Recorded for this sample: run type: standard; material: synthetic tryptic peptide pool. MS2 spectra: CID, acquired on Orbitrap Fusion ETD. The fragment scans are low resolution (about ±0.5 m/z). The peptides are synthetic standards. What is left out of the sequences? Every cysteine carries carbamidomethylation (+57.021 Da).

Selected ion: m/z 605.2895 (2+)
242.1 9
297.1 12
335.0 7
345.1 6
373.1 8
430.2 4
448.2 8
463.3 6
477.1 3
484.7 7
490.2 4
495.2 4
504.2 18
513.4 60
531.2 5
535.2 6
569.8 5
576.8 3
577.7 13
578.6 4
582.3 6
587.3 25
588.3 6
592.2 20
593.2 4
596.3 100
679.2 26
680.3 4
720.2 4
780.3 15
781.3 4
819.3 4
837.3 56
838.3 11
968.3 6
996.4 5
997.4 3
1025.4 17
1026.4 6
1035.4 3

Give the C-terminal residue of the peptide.
Arginine, symbol R.

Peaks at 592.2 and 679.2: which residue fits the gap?
Gap: 87.0 | Match: serine (S) | Residue mass: 87.0

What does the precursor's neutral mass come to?
The m/z less the proton mass (1.00728), all multiplied by 2, is 1208.564 Da.

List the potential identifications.
1. ALGMGTSGSLCR: 99%

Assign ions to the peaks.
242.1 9 b3
297.1 12 n/a
335.0 7 y2
345.1 6 a4
373.1 8 b4
430.2 4 n/a
448.2 8 y3
463.3 6 n/a
477.1 3 n/a
484.7 7 y9++
490.2 4 n/a
495.2 4 n/a
504.2 18 y10-H2O++
513.4 60 y10++
531.2 5 b6
535.2 6 y4
569.8 5 y11++
576.8 3 n/a
577.7 13 n/a
578.6 4 n/a
582.3 6 n/a
587.3 25 n/a
588.3 6 n/a
592.2 20 y5
593.2 4 y5 isotope
596.3 100 parent-H2O++
679.2 26 y6
680.3 4 y6 isotope
720.2 4 n/a
780.3 15 y7
781.3 4 y7 isotope
819.3 4 y8-H2O
837.3 56 y8
838.3 11 y8 isotope
968.3 6 y9
996.4 5 n/a
997.4 3 n/a
1025.4 17 y10
1026.4 6 y10 isotope
1035.4 3 b11

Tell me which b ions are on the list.
b3, b4, b6 and b11.

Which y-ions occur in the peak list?
y2, y3, y4, y5, y6, y7, y8, y9, y10 and y11.

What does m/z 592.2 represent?
Assignment for m/z 592.2: y5, i.e. the last 5 residues (GSLCR), charge 1+.